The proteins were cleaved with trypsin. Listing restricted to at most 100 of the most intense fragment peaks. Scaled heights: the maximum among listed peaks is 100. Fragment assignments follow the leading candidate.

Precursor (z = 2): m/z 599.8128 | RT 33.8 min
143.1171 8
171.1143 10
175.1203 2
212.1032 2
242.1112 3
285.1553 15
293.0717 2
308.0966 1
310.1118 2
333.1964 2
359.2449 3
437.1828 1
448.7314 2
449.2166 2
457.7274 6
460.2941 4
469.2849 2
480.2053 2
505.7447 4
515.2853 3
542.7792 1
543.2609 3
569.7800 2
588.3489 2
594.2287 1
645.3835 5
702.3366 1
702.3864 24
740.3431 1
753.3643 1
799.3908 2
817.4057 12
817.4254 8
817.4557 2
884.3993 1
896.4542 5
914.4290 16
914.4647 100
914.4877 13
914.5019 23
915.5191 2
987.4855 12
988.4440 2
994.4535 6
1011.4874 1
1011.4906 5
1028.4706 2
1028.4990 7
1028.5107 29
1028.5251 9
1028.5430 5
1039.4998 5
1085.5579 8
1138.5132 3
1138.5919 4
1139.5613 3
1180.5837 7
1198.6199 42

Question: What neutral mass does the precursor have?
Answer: 1197.611 Da, where the mass equals 2 times (m/z − 1.00728).

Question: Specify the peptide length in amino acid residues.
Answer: Peptide length = 12 residues.

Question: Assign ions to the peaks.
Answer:
| m/z | ion |
|---|---|
| 175.1203 | y1 +R |
| 359.2449 | y3 +AL |
| 460.2941 | y4 +T |
| 588.3489 | y5 +Q |
| 645.3835 | y6 +G |
| 702.3864 | y7 +G |
| 817.4254 | y8 +D |
| 914.4647 | y9 +P |
| 1028.5107 | y10 +N |
| 171.1143 | b2 +AV |
| 285.1553 | b3 +N |
| 799.3908 | y8-H2O |
| 896.4542 | y9-H2O |
| 448.7314 | y9-H2O 2+ |
| 449.2166 | y9-NH3 2+ |
| 1011.4874 | y10-NH3 |
| 505.7447 | y10-H2O 2+ |
| 480.2053 | b5-NH3 |
| 143.1171 | a2 |
| 1198.6199 | p |
| 212.1032 | int. NP |

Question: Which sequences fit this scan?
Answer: AVNPDGGQTALR (prob. 99%)

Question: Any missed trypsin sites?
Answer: It has none.

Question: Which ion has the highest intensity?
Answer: m/z 914.4647: y9, the last 9 residues (PDGGQTALR), charge 1+.

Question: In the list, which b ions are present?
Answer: b2 and b3.

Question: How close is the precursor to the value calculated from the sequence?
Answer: The deviation from the calculated m/z of 599.8124 is +0.7 ppm.